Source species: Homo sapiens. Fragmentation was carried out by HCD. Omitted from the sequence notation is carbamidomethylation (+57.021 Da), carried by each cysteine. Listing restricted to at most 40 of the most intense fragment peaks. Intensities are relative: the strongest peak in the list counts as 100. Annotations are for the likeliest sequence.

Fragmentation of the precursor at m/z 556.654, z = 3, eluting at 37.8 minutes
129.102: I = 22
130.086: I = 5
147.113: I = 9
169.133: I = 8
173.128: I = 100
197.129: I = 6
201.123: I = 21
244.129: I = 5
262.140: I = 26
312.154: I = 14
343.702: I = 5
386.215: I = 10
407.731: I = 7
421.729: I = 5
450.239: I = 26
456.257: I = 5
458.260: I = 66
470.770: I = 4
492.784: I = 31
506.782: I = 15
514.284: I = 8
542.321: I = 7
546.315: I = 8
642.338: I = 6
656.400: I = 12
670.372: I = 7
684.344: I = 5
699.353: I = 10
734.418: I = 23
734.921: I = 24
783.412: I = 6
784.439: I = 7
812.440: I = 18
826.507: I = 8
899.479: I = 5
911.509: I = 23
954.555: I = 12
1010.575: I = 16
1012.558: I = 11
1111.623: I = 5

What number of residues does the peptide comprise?
The peptide is 16 residues long.

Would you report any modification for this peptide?
Negative.

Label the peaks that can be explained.
147.113: y1 +K
262.140: y2 +D
458.260: y4 +PV
656.400: y6 +VV
826.507: y8 +GL
954.555: y10 +GA
546.315: y11^2+ +H
670.372: y13^2+ +TF
734.418: y14^2+ +K
201.123: b2 +VT
386.215: b7^2+
421.729: b8^2+ +A
899.479: b9 +G
450.239: b9^2+
1012.558: b10 +L
506.782: b10^2+
1111.623: b11 +V
129.102: y1-18
130.086: y1-17
244.129: y2-18
173.128: a2
169.133: int(VP-28)
197.129: int(VP)
312.154: int(PVD)
734.921: y14^2+ isotope

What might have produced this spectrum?
VTKTFHGAGLVVPVDK (99%)